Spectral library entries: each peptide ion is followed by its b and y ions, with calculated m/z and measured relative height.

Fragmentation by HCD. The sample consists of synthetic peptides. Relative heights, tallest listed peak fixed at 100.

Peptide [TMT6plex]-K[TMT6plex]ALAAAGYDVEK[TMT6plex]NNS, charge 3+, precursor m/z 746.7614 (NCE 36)
mz 220.093 intensity 3 [y(2)]
mz 294.218 intensity 9 [b(1)(2+)]
mz 329.736 intensity 30 [b(2)(2+)]
mz 334.136 intensity 3 [y(3)]
mz 386.278 intensity 71 [b(3)(2+)]
mz 421.797 intensity 90 [b(4)(2+)]
mz 457.315 intensity 100 [b(5)(2+)]
mz 492.834 intensity 63 [b(6)(2+)]
mz 521.345 intensity 69 [b(7)(2+)]
mz 587.428 intensity 10 [b(1)]
mz 602.876 intensity 13 [b(8)(2+)]
mz 658.465 intensity 8 [b(2)]
mz 660.390 intensity 85 [b(9)(2+)]
mz 691.394 intensity 30 [y(4)]
mz 709.924 intensity 8 [b(10)(2+)]
mz 771.549 intensity 8 [b(3)]
mz 774.445 intensity 8 [b(11)(2+)]
mz 820.436 intensity 25 [y(5)]
mz 842.586 intensity 10 [b(4)]
mz 913.624 intensity 10 [b(5)]
mz 919.505 intensity 18 [y(6)]
mz 984.661 intensity 7 [b(6)]
mz 1034.532 intensity 16 [y(7)]
mz 1197.595 intensity 3 [y(8)]
mz 1204.745 intensity 1 [b(8)]
mz 1254.616 intensity 8 [y(9)]
mz 1319.772 intensity 4 [b(9)]
mz 1325.653 intensity 3 [y(10)]
mz 1396.691 intensity 2 [y(11)]
mz 1467.728 intensity 2 [y(12)]

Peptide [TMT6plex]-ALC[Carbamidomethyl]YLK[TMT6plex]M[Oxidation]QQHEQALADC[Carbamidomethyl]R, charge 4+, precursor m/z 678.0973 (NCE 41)
mz 175.119 intensity 12 [y(1)]
mz 301.207 intensity 11 [b(1)]
mz 335.150 intensity 100 [y(2)]
mz 414.291 intensity 11 [b(2)]
mz 450.177 intensity 5 [y(3)]
mz 521.214 intensity 10 [y(4)]
mz 550.251 intensity 2 [y(9)(2+)]
mz 574.322 intensity 21 [b(3)]
mz 583.318 intensity 1 [b(10)(3+)]
mz 604.367 intensity 44 [b(6)(2+)]
mz 626.332 intensity 3 [b(11)(3+)]
mz 634.298 intensity 13 [y(5)]
mz 658.335 intensity 2 [y(14)(3+)]
mz 669.018 intensity 2 [b(12)(3+)]
mz 677.885 intensity 8 [b(7)(2+)]
mz 705.335 intensity 15 [y(6)]
mz 737.385 intensity 17 [b(4)]
mz 741.914 intensity 5 [b(8)(2+)]
mz 805.944 intensity 6 [b(9)(2+)]
mz 833.393 intensity 16 [y(7)]
mz 850.469 intensity 7 [b(5)]
mz 962.436 intensity 13 [y(8)]
mz 1099.495 intensity 5 [y(9)]

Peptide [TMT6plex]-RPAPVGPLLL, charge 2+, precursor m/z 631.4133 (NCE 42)
mz 132.102 intensity 3 [y(1)]
mz 245.186 intensity 11 [y(2)]
mz 375.745 intensity 8 [b(5)(2+)]
mz 386.271 intensity 14 [b(1)]
mz 404.256 intensity 50 [b(6)(2+)]
mz 452.782 intensity 100 [b(7)(2+)]
mz 455.323 intensity 2 [y(4)]
mz 509.324 intensity 44 [b(8)(2+)]
mz 512.344 intensity 1 [y(5)]
mz 554.361 intensity 6 [b(3)]
mz 565.866 intensity 5 [b(9)(2+)]
mz 651.414 intensity 2 [b(4)]
mz 708.465 intensity 2 [y(7)]
mz 750.482 intensity 5 [b(5)]
mz 779.503 intensity 6 [y(8)]
mz 807.504 intensity 31 [b(6)]
mz 904.557 intensity 2 [b(7)]
mz 1017.641 intensity 7 [b(8)]

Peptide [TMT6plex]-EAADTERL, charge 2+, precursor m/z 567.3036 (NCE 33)
mz 132.102 intensity 6 [y(1)]
mz 288.203 intensity 23 [y(2)]
mz 359.213 intensity 15 [b(1)]
mz 430.250 intensity 7 [b(2)]
mz 501.287 intensity 11 [b(3)]
mz 501.756 intensity 39 [b(7)(2+)]
mz 518.293 intensity 93 [y(4)]
mz 616.314 intensity 100 [b(4)]
mz 633.320 intensity 5 [y(5)]
mz 704.357 intensity 7 [y(6)]
mz 717.362 intensity 16 [b(5)]
mz 775.394 intensity 17 [y(7)]
mz 846.404 intensity 22 [b(6)]

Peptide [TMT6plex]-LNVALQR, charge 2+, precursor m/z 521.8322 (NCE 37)
mz 175.119 intensity 65 [y(1)]
mz 303.178 intensity 6 [y(2)]
mz 343.254 intensity 20 [b(1)]
mz 416.262 intensity 4 [y(3)]
mz 457.297 intensity 33 [b(2)]
mz 487.299 intensity 12 [y(4)]
mz 556.366 intensity 51 [b(3)]
mz 586.367 intensity 10 [y(5)]
mz 627.403 intensity 100 [b(4)]
mz 700.410 intensity 36 [y(6)]
mz 740.487 intensity 49 [b(5)]
mz 868.545 intensity 21 [b(6)]

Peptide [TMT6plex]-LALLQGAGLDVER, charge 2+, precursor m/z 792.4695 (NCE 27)
mz 175.119 intensity 40 [y(1)]
mz 343.254 intensity 50 [b(1)]
mz 403.230 intensity 100 [y(3)]
mz 414.291 intensity 35 [b(2)]
mz 518.257 intensity 7 [y(4)]
mz 527.375 intensity 51 [b(3)]
mz 640.460 intensity 38 [b(4)]
mz 688.362 intensity 13 [y(6)]
mz 759.400 intensity 9 [y(7)]
mz 768.518 intensity 33 [b(5)]
mz 816.421 intensity 36 [y(8)]
mz 825.540 intensity 13 [b(6)]
mz 896.577 intensity 23 [b(7)]
mz 944.480 intensity 33 [y(9)]
mz 953.598 intensity 10 [b(8)]
mz 1057.564 intensity 36 [y(10)]
mz 1066.682 intensity 7 [b(9)]
mz 1170.648 intensity 24 [y(11)]
mz 1181.709 intensity 60 [b(10)]
mz 1241.685 intensity 54 [y(12)]
mz 1280.778 intensity 12 [b(11)]
mz 1409.820 intensity 20 [b(12)]

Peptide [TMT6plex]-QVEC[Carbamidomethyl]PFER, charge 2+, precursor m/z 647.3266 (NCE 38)
mz 175.119 intensity 100 [y(1)]
mz 304.162 intensity 7 [y(2)]
mz 358.229 intensity 59 [b(1)]
mz 451.230 intensity 1 [y(3)]
mz 457.297 intensity 25 [b(2)]
mz 548.283 intensity 13 [y(4)]
mz 586.340 intensity 39 [b(3)]
mz 708.313 intensity 14 [y(5)]
mz 746.370 intensity 25 [b(4)]
mz 837.356 intensity 4 [y(6)]
mz 936.424 intensity 5 [y(7)]
mz 990.492 intensity 2 [b(6)]

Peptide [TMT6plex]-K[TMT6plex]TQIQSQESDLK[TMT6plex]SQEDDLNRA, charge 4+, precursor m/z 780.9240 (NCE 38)
mz 246.156 intensity 5 [y(2)]
mz 294.218 intensity 10 [b(1)(2+)]
mz 344.742 intensity 10 [b(2)(2+)]
mz 408.771 intensity 100 [b(3)(2+)]
mz 465.313 intensity 52 [b(4)(2+)]
mz 473.283 intensity 90 [y(4)]
mz 529.342 intensity 86 [b(5)(2+)]
mz 572.858 intensity 29 [b(6)(2+)]
mz 587.428 intensity 19 [b(1)]
mz 588.310 intensity 62 [y(5)]
mz 636.887 intensity 24 [b(7)(2+)]
mz 692.075 intensity 19 [b(12)(3+)]
mz 701.409 intensity 33 [b(8)(2+)]
mz 702.868 intensity 10 [y(10)(2+)]
mz 703.337 intensity 19 [y(6)]
mz 721.086 intensity 10 [b(13)(3+)]
mz 744.925 intensity 14 [b(9)(2+)]
mz 759.410 intensity 90 [y(11)(2+)]
mz 802.438 intensity 52 [b(10)(2+)]
mz 806.786 intensity 5 [b(15)(3+)]
mz 816.923 intensity 10 [y(12)(2+)]
mz 832.380 intensity 14 [y(7)]
mz 845.129 intensity 19 [b(16)(3+)]
mz 858.980 intensity 5 [b(11)(2+)]
mz 860.439 intensity 14 [y(13)(2+)]
mz 883.471 intensity 33 [b(17)(3+)]
mz 921.166 intensity 5 [b(18)(3+)]
mz 924.960 intensity 14 [y(14)(2+)]
mz 929.618 intensity 14 [b(4)]
mz 959.180 intensity 5 [b(19)(3+)]
mz 1032.506 intensity 29 [y(16)(2+)]
mz 1047.470 intensity 29 [y(9)]
mz 1057.677 intensity 10 [b(5)]
mz 1096.535 intensity 10 [y(17)(2+)]
mz 1153.077 intensity 5 [y(18)(2+)]
mz 1267.630 intensity 5 [y(20)(2+)]
mz 1404.728 intensity 19 [y(10)]

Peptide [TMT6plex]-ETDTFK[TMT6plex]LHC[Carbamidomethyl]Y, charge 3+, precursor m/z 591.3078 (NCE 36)
mz 182.081 intensity 3 [y(1)]
mz 342.112 intensity 13 [y(2)]
mz 359.213 intensity 4 [b(1)]
mz 460.260 intensity 2 [b(2)]
mz 479.171 intensity 7 [y(3)]
mz 575.287 intensity 21 [b(3)]
mz 590.834 intensity 100 [b(6)(2+)]
mz 647.376 intensity 53 [b(7)(2+)]
mz 676.335 intensity 12 [b(4)]
mz 715.906 intensity 9 [b(8)(2+)]
mz 823.404 intensity 4 [b(5)]
mz 949.513 intensity 1 [y(5)]

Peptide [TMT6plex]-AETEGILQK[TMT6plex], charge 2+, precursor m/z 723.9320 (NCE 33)
mz 301.207 intensity 67 [b(1)]
mz 376.276 intensity 100 [y(1)]
mz 430.250 intensity 90 [b(2)]
mz 504.334 intensity 66 [y(2)]
mz 531.298 intensity 29 [b(3)]
mz 617.418 intensity 77 [y(3)]
mz 660.340 intensity 63 [b(4)]
mz 717.362 intensity 37 [b(5)]
mz 730.502 intensity 12 [y(4)]
mz 787.524 intensity 57 [y(5)]
mz 830.446 intensity 50 [b(6)]
mz 916.567 intensity 16 [y(6)]
mz 943.530 intensity 30 [b(7)]
mz 1017.614 intensity 29 [y(7)]
mz 1071.588 intensity 22 [b(8)]
mz 1146.657 intensity 20 [y(8)]

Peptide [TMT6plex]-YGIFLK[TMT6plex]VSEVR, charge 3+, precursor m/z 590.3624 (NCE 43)
mz 175.119 intensity 75 [y(1)]
mz 274.187 intensity 100 [y(2)]
mz 393.234 intensity 54 [b(1)]
mz 403.230 intensity 4 [y(3)]
mz 450.255 intensity 30 [b(2)]
mz 473.798 intensity 2 [y(6)(2+)]
mz 490.262 intensity 10 [y(4)]
mz 530.340 intensity 2 [y(7)(2+)]
mz 563.339 intensity 38 [b(3)]
mz 589.330 intensity 11 [y(5)]
mz 590.878 intensity 56 [b(6)(2+)]
mz 603.874 intensity 7 [y(8)(2+)]
mz 640.413 intensity 11 [b(7)(2+)]
mz 660.416 intensity 4 [y(9)(2+)]
mz 683.929 intensity 13 [b(8)(2+)]
mz 688.927 intensity 14 [y(10)(2+)]
mz 710.407 intensity 25 [b(4)]
mz 748.450 intensity 22 [b(9)(2+)]
mz 797.984 intensity 8 [b(10)(2+)]
mz 823.492 intensity 12 [b(5)]
mz 946.588 intensity 4 [y(6)]
mz 1059.672 intensity 3 [y(7)]
mz 1206.741 intensity 6 [y(8)]

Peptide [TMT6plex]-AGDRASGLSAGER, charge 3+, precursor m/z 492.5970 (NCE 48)
mz 175.119 intensity 100 [y(1)]
mz 181.095 intensity 2 [y(3)(2+)]
mz 304.162 intensity 4 [y(2)]
mz 315.182 intensity 14 [b(4)(2+)]
mz 345.182 intensity 2 [y(7)(2+)]
mz 350.701 intensity 4 [b(5)(2+)]
mz 358.229 intensity 16 [b(2)]
mz 361.183 intensity 15 [y(3)]
mz 394.217 intensity 2 [b(6)(2+)]
mz 422.727 intensity 14 [b(7)(2+)]
mz 432.220 intensity 18 [y(4)]
mz 473.256 intensity 54 [b(3)]
mz 479.269 intensity 12 [b(8)(2+)]
mz 502.268 intensity 8 [y(10)(2+)]
mz 519.252 intensity 44 [y(5)]
mz 522.785 intensity 22 [b(9)(2+)]
mz 558.304 intensity 6 [b(10)(2+)]
mz 586.815 intensity 4 [b(11)(2+)]
mz 632.336 intensity 9 [y(6)]
mz 651.336 intensity 4 [b(12)(2+)]
mz 689.358 intensity 20 [y(7)]
mz 776.390 intensity 23 [y(8)]
mz 844.447 intensity 3 [b(7)]
mz 847.427 intensity 16 [y(9)]
mz 1118.555 intensity 2 [y(11)]